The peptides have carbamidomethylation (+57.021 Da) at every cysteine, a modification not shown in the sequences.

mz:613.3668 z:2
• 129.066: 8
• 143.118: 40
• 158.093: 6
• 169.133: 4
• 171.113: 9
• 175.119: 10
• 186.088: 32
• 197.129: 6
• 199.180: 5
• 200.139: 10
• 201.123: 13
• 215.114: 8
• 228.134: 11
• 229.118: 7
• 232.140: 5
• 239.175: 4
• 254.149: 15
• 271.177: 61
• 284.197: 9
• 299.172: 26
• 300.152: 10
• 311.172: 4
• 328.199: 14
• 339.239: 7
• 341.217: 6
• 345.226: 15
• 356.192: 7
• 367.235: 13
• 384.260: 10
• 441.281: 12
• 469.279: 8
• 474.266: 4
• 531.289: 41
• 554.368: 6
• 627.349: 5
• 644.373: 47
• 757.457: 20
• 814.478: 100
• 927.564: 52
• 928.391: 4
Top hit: AGGILGILGELGR
Conf.: 99%
Next best: -
PTMs: none
Elemental formula: C54H96N16O16
Theoretical neutral mass: 1224.7190 Da
Intensity explained: 81%
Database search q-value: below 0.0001
From protein: Dihydroxy-acid dehydratase 1 (ilvD1, Q7WQA2)
Observed mass: 1224.719 Da
Order taken from the database: A1-G2
Peak assignments: b2+ at 129.07, int(GI-CO) at 143.12, a3+ at 158.09, int(GI) at 171.11, y1+ at 175.12, b3+ at 186.09, y2-NH3+ at 215.11, int(GGI) at 228.13, y2+ at 232.14, a4+ at 271.18, int(GIL) at 284.20, b4+ at 299.17, y3-NH3+ at 328.20, int(GGIL) at 341.22, y3+ at 345.23, a6+ at 441.28, b6+ at 469.28, y4+ at 474.27, y5+ at 531.29, y6-NH3+ at 627.35, y6+ at 644.37, y7+ at 757.46, y8+ at 814.48, y9+ at 927.56

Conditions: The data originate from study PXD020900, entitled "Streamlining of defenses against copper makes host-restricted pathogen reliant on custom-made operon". Biological source: Bordetella bronchiseptica. Sample conditions: material: cells; medium: Stainer-Scholte medium. Proteolytic enzyme: trypsin. Instrument of acquisition: Q Exactive.